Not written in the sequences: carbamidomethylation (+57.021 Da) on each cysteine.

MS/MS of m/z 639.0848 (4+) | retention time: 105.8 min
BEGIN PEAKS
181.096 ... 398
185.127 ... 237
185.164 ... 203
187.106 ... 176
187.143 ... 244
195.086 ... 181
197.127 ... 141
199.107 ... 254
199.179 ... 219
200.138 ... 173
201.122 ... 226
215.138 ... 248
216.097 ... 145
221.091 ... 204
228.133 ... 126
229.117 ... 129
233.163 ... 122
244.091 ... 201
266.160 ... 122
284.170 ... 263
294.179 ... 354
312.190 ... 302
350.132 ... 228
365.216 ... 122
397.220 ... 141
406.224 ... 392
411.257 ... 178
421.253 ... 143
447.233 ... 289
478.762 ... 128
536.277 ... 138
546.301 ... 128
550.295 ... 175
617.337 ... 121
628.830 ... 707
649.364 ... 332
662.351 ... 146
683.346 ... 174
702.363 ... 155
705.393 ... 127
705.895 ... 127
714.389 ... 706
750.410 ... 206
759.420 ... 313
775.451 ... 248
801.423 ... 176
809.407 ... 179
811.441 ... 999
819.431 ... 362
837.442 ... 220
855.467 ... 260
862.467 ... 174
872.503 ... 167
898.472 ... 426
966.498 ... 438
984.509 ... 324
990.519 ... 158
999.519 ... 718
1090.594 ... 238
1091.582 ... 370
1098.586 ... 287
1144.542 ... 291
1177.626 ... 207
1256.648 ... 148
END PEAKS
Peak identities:
  181.096 int(PT-H2O)
  187.143 int(TL-CO)
  195.086 int(HG)
  197.127 int(TL-H2O)
  199.107 int(PT)
  199.179 a2
  201.122 int(VT)
  215.138 int(TL)
  266.160 y2-H2O
  284.170 y2
  294.179 int(PTL-H2O)
  312.190 int(PTL)
  365.216 int(PPAV)
  406.224 y7++
  411.257 int(PTLV)
  447.233 y3
  546.301 y4
  550.295 b5
  617.337 y5
  649.364 b6
  705.393 y13++
  705.895 y13++ M+1
  714.389 y6
  750.410 b7
  811.441 y7
  819.431 b8-H2O
  837.442 b8
  898.472 y8
  966.498 b9-H2O
  984.509 b9
  999.519 y9
  1098.586 y10
  1144.542 b10
Best match: ILEHGVTSFCPTLVTSPPAVYHK (prob. 0.99)
Mods: only the fixed ones
Calculated monoisotopic mass: 2552.3097 Da
Precursor error: +0.1 ppm
Matched intensity: 61%
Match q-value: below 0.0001
From protein: N-acetylglucosamine-6-phosphate deacetylase (AMDHD2, A0A671VQU3)
Location: 98-120
Protein's organism: Sparus aurata
Order taken from the database: I1-G5, P11-L13, H22-K23

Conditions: In terms of species, the sample is from Sparus aurata. Sample conditions: material: skin mucus; treatment: hypoxia. The sample was digested using trypsin. What were the spectra measured on? Q Exactive.